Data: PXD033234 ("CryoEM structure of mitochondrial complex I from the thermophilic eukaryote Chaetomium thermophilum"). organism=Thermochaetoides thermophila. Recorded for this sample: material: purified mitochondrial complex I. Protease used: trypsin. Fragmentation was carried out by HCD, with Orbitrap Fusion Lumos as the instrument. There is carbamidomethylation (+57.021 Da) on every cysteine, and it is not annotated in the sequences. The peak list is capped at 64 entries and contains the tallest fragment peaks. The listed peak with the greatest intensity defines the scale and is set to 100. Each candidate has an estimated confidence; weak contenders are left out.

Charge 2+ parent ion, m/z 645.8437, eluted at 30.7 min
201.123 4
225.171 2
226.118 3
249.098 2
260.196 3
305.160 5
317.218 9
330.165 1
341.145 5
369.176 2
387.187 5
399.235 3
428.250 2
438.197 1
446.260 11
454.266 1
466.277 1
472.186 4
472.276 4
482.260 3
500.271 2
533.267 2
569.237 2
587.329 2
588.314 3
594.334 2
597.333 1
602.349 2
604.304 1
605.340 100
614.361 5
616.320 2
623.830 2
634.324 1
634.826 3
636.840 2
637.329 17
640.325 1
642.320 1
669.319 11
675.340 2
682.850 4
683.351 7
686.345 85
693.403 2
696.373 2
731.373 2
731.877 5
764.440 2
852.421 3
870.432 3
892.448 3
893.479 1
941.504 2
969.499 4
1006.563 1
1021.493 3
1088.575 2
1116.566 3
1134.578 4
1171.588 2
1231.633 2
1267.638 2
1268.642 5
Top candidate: RLEATDPSVFR (confidence 99%)
Modified residues: none | Chemical formula: C56H91N17O18 | Mass error: +0.0 ppm | Share of listed intensity explained: 66% | Protein match: Large ribosomal subunit protein mL38 (CTHT_0028920, G0S7V2) | Location: 149-159 | Taxon: Chaetomium thermophilum | Order not shown by the fragments: A4-D6, P7-S8
What each peak is:
- y2-NH3, 305.16
- b3, 399.24
- y5-H2O, 587.33
- y5-NH3, 588.31
- y5, 605.34
- p-H2O(2+), 636.84
- p-NH3(2+), 637.33
- b6-NH3, 669.32
- b6, 686.35
- b8-H2O, 852.42
- b8, 870.43
- y8, 892.45
- a9, 941.50
- b9, 969.50
- y9, 1021.49
- a10, 1088.58
- b10, 1116.57
- y10, 1134.58
Another precursor seems to contribute: PQDMPPPGGYEAVQYKR (3+), giving b2 226.12, b3 341.15, y3 466.28, b4 472.19, b5 569.24, y4 594.33, y5 693.40, y6 764.44, y7 893.48, y11 1267.64